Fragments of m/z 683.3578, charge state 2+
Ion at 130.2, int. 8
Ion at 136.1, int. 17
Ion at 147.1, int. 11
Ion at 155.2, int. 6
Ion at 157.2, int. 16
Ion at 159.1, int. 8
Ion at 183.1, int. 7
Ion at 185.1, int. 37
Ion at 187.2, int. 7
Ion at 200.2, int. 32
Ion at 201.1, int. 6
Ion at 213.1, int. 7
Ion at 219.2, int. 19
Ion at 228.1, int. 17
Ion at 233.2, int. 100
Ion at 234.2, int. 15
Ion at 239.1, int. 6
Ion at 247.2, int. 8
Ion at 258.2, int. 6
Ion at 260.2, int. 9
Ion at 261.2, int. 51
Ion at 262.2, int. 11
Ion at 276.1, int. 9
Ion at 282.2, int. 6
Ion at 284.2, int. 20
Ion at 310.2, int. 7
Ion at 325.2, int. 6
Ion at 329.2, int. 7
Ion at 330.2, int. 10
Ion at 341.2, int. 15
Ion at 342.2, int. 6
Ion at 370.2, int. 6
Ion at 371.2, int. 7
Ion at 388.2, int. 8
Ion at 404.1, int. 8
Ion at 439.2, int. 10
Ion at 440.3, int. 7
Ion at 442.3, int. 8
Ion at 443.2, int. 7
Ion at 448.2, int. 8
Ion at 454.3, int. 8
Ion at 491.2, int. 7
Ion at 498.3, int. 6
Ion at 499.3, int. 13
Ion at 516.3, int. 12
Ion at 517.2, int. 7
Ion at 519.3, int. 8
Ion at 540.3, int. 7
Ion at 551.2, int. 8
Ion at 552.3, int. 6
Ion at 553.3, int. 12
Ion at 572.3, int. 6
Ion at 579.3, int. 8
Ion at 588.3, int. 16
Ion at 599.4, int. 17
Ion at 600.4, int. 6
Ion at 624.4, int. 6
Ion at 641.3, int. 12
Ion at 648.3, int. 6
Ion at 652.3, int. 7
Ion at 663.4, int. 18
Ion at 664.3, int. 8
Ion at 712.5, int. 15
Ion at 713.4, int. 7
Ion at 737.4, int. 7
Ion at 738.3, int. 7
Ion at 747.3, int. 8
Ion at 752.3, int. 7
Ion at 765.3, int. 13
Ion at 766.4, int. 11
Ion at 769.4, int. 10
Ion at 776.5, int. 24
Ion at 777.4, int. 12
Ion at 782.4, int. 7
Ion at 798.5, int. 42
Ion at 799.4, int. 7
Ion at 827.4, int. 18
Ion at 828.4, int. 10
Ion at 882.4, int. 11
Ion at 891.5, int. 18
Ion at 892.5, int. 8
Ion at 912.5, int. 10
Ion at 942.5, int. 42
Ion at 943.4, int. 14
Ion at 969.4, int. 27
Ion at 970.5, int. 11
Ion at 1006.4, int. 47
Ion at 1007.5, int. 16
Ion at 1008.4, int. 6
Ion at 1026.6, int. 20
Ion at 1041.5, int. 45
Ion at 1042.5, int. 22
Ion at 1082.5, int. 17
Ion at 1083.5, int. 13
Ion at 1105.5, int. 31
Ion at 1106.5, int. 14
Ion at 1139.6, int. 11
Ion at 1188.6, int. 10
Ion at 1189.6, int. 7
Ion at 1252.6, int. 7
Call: IFVDDIM[Oxidation]QQLK
Assignment confidence: 0.99
Molecular formula: C61H100N14O19S
Calculated mass: 1364.7010 Da
Precursor mass error: +0.0 ppm
Explained intensity: 31%
Cleavages seen: 10 of 10
From protein: Phasin family protein (Tery_1468, Q115R6)
Residues: 46-56
Organism: Trichodesmium erythraeum
Order taken from the database: none
Assigned peaks: 147.1 y1, 260.2 y2, 388.2 y3, 516.3 y4, 663.4 y5, 776.5 y6, 891.5 y7, 1006.4 y8, 1105.5 y9, 553.3 y9++, 1252.6 y10, 261.2 b2, 370.2 y3-H2O, 371.2 y3-NH3, 498.3 y4-H2O, 499.3 y4-NH3, 572.3 b5-H2O, 233.2 a2, 664.3 y5 iso1, 777.4 y6 iso1, 892.5 y7 iso1, 1007.5 y8 iso1

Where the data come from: The biological material was derived from Trichodesmium erythraeum IMS101. The protease here was trypsin. Spectra from Orbitrap Fusion. The fragment scans are low resolution (about ±0.5 m/z).